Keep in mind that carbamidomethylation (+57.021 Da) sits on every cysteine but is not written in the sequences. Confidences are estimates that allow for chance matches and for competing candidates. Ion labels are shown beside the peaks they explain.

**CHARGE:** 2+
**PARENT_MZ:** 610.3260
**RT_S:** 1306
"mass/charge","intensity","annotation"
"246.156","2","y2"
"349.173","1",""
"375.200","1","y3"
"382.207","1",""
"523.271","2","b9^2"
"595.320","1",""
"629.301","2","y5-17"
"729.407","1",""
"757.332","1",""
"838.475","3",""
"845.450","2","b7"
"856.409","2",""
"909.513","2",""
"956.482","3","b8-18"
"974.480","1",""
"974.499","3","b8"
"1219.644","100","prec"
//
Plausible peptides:
#1 FVVVERDEAR (very likely)
Formula: C53H86N16O17
Theoretical neutral mass: 1218.6357 Da
Bond coverage: 3 of 9
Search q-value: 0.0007
From protein: Potassium channel protein (CCNA_01688, A0A0H3CA15)
Position in protein: 144-153
Organism: Caulobacter vibrioides
Residues whose order the peaks leave open: F1-D7

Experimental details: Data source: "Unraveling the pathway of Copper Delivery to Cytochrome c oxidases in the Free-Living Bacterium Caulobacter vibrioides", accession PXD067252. Organism of origin: Caulobacter vibrioides NA1000. Recorded for this sample: strain: NA1000; material: whole cells. Protease: trypsin. The spectra were recorded on timsTOF Pro.